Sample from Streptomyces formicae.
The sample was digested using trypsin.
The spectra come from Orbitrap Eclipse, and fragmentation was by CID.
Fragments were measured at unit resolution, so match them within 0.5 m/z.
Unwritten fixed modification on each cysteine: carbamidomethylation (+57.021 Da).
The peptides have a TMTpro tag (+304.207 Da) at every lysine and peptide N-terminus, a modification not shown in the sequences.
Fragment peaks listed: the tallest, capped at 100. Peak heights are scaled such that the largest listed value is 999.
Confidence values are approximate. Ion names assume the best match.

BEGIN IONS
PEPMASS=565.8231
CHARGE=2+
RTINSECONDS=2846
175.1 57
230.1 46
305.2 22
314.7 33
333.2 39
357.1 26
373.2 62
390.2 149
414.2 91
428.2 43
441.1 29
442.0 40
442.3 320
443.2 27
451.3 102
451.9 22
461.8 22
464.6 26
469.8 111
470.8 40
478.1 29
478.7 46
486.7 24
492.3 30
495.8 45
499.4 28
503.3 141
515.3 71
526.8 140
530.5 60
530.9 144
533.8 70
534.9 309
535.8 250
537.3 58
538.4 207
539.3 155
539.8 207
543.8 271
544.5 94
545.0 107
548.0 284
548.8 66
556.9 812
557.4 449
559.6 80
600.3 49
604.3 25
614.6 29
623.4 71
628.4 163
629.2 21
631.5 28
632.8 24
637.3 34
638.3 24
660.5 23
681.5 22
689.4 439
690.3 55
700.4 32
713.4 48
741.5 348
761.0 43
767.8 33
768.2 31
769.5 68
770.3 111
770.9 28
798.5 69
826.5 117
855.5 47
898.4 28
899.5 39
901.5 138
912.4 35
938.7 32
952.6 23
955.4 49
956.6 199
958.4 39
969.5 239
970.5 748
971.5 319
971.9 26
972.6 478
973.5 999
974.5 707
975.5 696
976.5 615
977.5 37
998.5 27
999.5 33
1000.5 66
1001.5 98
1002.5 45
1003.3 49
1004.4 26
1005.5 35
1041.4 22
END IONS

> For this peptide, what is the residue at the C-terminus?
Arginine, written R.

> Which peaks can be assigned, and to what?
175.1  y1
333.2  y3
390.2  y4
503.3  y5
689.4  y6
442.3  b1
628.4  b2
741.5  b3
798.5  b4
855.5  b5
956.6  b6
373.2  y4-NH3
414.2  a1
600.3  a2
713.4  a3
556.9  parent-H2O(2+)
443.2  b1 13C
629.2  b2 13C
690.3  y6 13C

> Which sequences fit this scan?
- HWIGGTR (0.99)